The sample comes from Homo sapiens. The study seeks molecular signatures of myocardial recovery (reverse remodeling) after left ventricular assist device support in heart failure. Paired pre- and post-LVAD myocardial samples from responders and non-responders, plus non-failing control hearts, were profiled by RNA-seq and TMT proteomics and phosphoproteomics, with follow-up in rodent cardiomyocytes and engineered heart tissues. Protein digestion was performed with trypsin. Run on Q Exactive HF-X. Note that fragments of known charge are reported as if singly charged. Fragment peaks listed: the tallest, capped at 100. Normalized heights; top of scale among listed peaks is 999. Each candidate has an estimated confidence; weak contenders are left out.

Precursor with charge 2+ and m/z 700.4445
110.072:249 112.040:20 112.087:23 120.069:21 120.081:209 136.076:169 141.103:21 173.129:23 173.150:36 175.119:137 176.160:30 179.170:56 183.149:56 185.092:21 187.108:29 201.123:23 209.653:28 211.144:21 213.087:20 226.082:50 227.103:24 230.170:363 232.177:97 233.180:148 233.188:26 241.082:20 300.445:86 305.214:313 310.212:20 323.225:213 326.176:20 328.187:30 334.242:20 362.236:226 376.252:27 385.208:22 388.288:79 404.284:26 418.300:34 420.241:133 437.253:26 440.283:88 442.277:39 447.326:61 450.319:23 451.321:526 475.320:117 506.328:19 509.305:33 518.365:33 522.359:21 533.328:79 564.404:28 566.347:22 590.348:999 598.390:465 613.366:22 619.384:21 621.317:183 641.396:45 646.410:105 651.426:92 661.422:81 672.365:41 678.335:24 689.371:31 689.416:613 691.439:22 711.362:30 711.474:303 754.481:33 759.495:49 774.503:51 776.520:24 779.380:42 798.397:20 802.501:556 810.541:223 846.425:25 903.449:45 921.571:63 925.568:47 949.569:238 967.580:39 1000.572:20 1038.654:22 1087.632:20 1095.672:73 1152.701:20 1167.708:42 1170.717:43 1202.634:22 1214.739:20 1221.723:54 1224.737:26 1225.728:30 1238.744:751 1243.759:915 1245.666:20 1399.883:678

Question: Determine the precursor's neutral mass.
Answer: 1398.874 Da; that is (m/z − 1.00728) times 2.

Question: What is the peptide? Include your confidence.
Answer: [+304.2071]-GLDVLFK[+304.2071]
Chance of being right: 0.99

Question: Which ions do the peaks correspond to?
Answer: 590.35 [b3]; 1399.88 [precursor]; 689.42 [b4]; 802.50 [b5]; 451.32 [y1]; 598.39 [y2]; 305.21 [tag ion]; 711.47 [y3]; 949.57 [b6]; 362.24 [b1]; 810.54 [y4]; 120.08 [immonium F]; 475.32 [b2]; 661.42 [a4]; 921.57 [a6]; 447.33 [a2]; 774.50 [a5]; 925.57 [y5]; 328.19 [internal LDV]; 1038.65 [y6]; 691.44 [precursor-H2O++]; 334.24 [a1]

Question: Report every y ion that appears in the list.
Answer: y1, y2, y3, y4, y5 and y6.

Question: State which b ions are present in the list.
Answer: b1, b2, b3, b4, b5 and b6.